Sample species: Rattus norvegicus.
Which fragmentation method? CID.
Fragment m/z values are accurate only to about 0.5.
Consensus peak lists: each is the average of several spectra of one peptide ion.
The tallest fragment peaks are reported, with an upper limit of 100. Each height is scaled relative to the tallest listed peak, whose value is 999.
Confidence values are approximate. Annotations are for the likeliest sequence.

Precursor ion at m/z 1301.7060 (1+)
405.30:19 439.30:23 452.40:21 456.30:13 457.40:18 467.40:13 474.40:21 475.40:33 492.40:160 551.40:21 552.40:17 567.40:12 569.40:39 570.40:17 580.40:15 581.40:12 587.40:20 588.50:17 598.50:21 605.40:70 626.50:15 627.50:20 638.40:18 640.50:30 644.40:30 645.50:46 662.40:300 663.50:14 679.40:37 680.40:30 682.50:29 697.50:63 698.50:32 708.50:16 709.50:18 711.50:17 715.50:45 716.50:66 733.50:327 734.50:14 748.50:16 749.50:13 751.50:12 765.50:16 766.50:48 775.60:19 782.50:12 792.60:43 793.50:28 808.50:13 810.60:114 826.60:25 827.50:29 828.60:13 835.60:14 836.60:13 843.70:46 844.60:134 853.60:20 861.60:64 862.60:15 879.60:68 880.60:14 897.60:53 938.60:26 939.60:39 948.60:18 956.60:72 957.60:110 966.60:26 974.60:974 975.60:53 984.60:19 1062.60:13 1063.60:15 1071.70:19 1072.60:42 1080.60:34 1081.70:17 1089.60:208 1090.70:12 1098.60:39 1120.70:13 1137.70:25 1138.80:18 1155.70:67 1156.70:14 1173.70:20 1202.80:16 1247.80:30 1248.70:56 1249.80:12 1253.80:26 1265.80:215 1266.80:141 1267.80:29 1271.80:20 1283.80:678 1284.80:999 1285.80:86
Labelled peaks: 492.40 y(5) | 662.40 y(7) +GL | 733.50 y(8) +A | 974.60 y(10) +LQ | 1089.60 y(11) +D | 810.60 b(8) | 844.60 y(9)-NH3 | 957.60 y(10)-NH3 | 792.60 b(8)-H2O | 879.60 b(9)-H2O | 966.60 b(10)-H2O | 1137.70 b(12)-H2O | 1283.80 precursor-H2O | 1284.80 precursor-NH3 | 663.50 y(7) M+1 | 734.50 y(8) M+1 | 793.50 b(8)-H2O M+1 | 975.60 y(10) M+1 | 1090.70 y(11) M+1 | 1138.80 b(12)-H2O M+1
Suggested sequence: VLDLQAGLSSNGK [confident]
PTMs: none; Chemical formula: C55H96N16O20; Calculated monoisotopic mass: 1300.6987 Da; Explained intensity: 63%; Cleavages seen: 5 of 12; Source protein: BPI fold-containing family A member 2 (Bpifa2, Q63471); Organism: Rattus norvegicus; Stretches of unproven order: V1-L2, L4-Q5, G7-L8, S9-K13